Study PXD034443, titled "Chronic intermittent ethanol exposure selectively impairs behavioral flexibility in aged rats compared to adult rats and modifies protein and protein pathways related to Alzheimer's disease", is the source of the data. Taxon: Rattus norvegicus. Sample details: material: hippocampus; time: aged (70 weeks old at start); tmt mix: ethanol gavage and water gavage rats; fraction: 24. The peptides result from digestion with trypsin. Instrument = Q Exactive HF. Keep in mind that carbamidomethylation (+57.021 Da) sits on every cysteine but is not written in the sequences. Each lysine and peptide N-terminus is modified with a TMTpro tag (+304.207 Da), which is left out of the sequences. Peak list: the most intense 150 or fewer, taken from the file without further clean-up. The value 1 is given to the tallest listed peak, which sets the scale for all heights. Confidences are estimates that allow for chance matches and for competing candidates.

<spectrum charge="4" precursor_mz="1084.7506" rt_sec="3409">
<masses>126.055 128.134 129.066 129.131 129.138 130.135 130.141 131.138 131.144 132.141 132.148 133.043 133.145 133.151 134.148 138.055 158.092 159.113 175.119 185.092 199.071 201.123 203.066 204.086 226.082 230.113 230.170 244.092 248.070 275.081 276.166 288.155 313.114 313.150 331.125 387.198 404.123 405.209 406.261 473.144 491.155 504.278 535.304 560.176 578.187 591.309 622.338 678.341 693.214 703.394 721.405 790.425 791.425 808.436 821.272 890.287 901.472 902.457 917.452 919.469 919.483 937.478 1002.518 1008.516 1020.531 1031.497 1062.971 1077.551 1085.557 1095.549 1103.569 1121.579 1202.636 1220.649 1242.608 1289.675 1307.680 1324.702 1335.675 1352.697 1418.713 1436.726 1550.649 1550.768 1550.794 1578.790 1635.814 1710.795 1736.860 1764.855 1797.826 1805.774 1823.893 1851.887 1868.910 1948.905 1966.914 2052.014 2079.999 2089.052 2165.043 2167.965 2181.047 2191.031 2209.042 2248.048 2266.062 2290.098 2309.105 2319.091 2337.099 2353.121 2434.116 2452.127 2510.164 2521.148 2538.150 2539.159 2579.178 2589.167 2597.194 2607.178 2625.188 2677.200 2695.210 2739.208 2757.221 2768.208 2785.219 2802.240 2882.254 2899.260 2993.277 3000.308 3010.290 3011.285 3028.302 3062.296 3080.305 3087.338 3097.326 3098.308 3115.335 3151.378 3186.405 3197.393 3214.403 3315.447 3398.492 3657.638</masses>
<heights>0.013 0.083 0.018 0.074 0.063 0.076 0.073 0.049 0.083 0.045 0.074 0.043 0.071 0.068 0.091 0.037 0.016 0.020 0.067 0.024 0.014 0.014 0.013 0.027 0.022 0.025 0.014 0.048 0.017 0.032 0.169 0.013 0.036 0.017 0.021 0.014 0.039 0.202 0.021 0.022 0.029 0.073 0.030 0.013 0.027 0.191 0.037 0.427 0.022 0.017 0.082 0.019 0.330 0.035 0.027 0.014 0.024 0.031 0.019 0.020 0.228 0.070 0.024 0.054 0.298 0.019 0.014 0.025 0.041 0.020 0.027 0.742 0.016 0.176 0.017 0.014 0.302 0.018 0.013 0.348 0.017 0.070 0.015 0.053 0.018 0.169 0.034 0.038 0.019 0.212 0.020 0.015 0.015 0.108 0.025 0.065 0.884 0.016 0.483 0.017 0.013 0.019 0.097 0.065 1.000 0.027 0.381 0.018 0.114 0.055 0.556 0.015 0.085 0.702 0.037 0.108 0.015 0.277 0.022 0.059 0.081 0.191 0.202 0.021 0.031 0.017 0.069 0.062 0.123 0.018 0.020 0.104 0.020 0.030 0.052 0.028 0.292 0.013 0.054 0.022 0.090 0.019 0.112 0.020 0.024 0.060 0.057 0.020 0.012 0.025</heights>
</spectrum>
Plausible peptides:
- TESVSEASTRPEGESDLEGADSSCNESVTTQLSSVETR (99%)
Modifications: only the fixed ones | Elemental formula: C166[13C]7H284N48[15N]2O77S | Calculated monoisotopic mass: 4334.9741 Da | Mass error: -0.2 ppm | Share of listed intensity explained: 82% | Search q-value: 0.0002 | Protein's organism: Rattus norvegicus
Ions assigned: [(128.134, "reporter ion"), (129.066, "int(GA)"), (129.131, "reporter ion"), (129.138, "reporter ion"), (130.135, "reporter ion"), (130.141, "reporter ion"), (131.138, "reporter ion"), (131.144, "reporter ion"), (132.141, "reporter ion"), (132.148, "reporter ion"), (133.043, "immonium C(cam)"), (133.145, "reporter ion"), (133.151, "reporter ion"), (134.148, "reporter ion"), (158.092, "y1-NH3"), (175.119, "y1"), (201.123, "int(VT)"), (203.066, "int(SD)"), (226.082, "int(NE-H2O)"), (230.113, "int(TQ)"), (244.092, "int(NE)"), (248.070, "int(SC)"), (275.081, "int(CN)"), (276.166, "y2"), (288.155, "int(SVT)"), (313.114, "int(NES-H2O)"), (331.125, "int(NES)"), (387.198, "y3-H2O"), (404.123, "int(CNE)"), (405.209, "y3"), (406.261, "b1"), (491.155, "int(SCNE)"), (504.278, "y4"), (535.304, "b2"), (591.309, "y5"), (622.338, "b3"), (678.341, "y6"), (703.394, "b4-H2O"), (721.405, "b4"), (790.425, "b5-H2O"), (791.425, "y7"), (808.436, "b5"), (901.472, "y8-H2O"), (902.457, "y8-NH3"), (919.469, "b6-H2O"), (919.483, "y8"), (937.478, "b6"), (1002.518, "y9-H2O"), (1008.516, "b7"), (1020.531, "y9"), (1031.497, "b17-H2O^2+"), (1095.549, "b8"), (1103.569, "y10-H2O"), (1121.579, "y10"), (1202.636, "y11-H2O"), (1220.649, "y11"), (1289.675, "y12-H2O"), (1307.680, "y12"), (1324.702, "a10"), (1335.675, "b10-NH3"), (1352.697, "b10"), (1418.713, "y13-H2O"), (1436.726, "y13"), (1550.768, "y14"), (1550.794, "a12"), (1578.790, "b12"), (1635.814, "b13"), (1710.795, "y15"), (1736.860, "a14"), (1764.855, "b14"), (1797.826, "y16"), (1823.893, "a15"), (1851.887, "b15"), (1948.905, "b16-H2O"), (1966.914, "b16"), (2052.014, "a17"), (2079.999, "b17"), (2181.047, "a18"), (2191.031, "b18-H2O"), (2209.042, "b18"), (2248.048, "b19-H2O"), (2266.062, "b19"), (2309.105, "a20"), (2319.091, "b20-H2O"), (2337.099, "b20"), (2434.116, "b21-H2O"), (2452.127, "b21"), (2521.148, "b22-H2O"), (2539.159, "b22"), (2768.208, "b24-H2O"), (2882.254, "b25-H2O"), (3197.393, "b28-H2O")]